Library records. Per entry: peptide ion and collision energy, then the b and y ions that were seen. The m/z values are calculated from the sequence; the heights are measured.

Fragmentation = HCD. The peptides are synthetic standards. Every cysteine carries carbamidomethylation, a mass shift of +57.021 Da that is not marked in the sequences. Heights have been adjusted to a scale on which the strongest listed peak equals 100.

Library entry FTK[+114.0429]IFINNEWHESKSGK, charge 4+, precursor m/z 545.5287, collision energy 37
147.113, 81 (y1+);
204.134, 64 (y2+);
249.123, 28 (b2+);
291.166, 87 (y3+);
386.701, 40 (y7++);
419.261, 25 (y4+);
479.741, 33 (y8++);
491.261, 46 (b3+);
506.293, 59 (y5+);
601.283, 38 (y10++);
604.345, 61 (b4+);
635.336, 77 (y6+);
658.305, 67 (y11++);
659.327, 27 (b15+++);
714.847, 23 (y12++);
751.414, 41 (b5+);
772.395, 100 (y7+);
788.381, 36 (y13++);
958.474, 46 (y8+)

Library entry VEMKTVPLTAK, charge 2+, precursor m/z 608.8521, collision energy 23
147.113, 10 (y1+);
218.150, 10 (y2+);
229.118, 30 (b2+);
319.198, 5 (y3+);
360.159, 8 (b3+);
429.276, 9 (y8++);
488.254, 7 (b4+);
494.797, 100 (y9++);
500.281, 2 (b9++);
529.334, 26 (y5+);
559.318, 17 (y10++);
589.301, 8 (b5+);
628.403, 13 (y6+);
688.370, 8 (b6+);
729.451, 55 (y7+);
857.545, 21 (y8+);
898.507, 5 (b8+);
988.586, 22 (y9+);
999.554, 4 (b9+);
1070.591, 7 (b10+)

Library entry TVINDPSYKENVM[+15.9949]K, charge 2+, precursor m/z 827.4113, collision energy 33
147.113, 8 (y1+);
201.123, 100 (b2+);
294.148, 19 (y2+);
314.207, 14 (b3+);
393.217, 4 (y3+);
428.250, 5 (b4+);
507.260, 6 (y4+);
543.277, 9 (b5+);
556.276, 42 (y9++);
613.790, 9 (y10++);
636.302, 7 (y5+);
670.811, 12 (y11++);
727.362, 22 (b7+);
764.397, 9 (y6+);
927.460, 6 (y7+);
1014.492, 7 (y8+);
1111.545, 66 (y9+);
1226.572, 15 (y10+);
1261.606, 5 (b11+);
1340.615, 15 (y11+);
1453.699, 7 (y12+)

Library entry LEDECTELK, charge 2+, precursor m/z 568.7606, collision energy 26
147.113, 5 (y1+);
243.134, 50 (b2+);
260.197, 7 (y2+);
358.161, 7 (b3+);
389.239, 3 (y3+);
487.203, 2 (b4+);
490.287, 5 (y4+);
512.219, 2 (y8++);
650.318, 11 (y5+);
748.282, 2 (b6+);
779.360, 11 (y6+);
877.324, 2 (b7+);
894.387, 100 (y7+);
1023.430, 26 (y8+)

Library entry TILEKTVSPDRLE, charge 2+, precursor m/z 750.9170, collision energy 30
148.060, 6 (y1+);
215.139, 57 (b2+);
328.223, 25 (b3+);
417.246, 19 (y3+);
457.266, 23 (b4+);
522.788, 28 (y9++);
532.273, 2 (y4+);
585.361, 9 (b5+);
587.309, 18 (y10++);
620.848, 6 (b11++);
629.325, 42 (y5+);
643.851, 59 (y11++);
677.390, 10 (b12++);
686.408, 24 (b6+);
700.393, 5 (y12++);
716.357, 76 (y6+);
785.477, 10 (b7+);
815.426, 50 (y7+);
872.509, 7 (b8+);
916.473, 100 (y8+);
1044.568, 39 (y9+);
1084.589, 3 (b10+);
1173.611, 26 (y10+);
1286.695, 19 (y11+)

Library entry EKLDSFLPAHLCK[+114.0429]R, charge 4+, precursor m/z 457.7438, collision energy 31
175.119, 2 (y1+);
258.145, 2 (b2+);
332.512, 5 (y7+++);
414.219, 38 (y5++);
417.257, 2 (y2+);
419.229, 2 (y9+++);
449.737, 12 (y6++);
486.256, 2 (b4+);
498.264, 100 (y7++);
554.806, 15 (y8++);
573.288, 3 (b5+);
577.287, 14 (y3+);
628.340, 1 (y9++);
690.372, 19 (y4+);
720.356, 10 (b6+);
827.430, 8 (y5+);
898.468, 5 (y6+)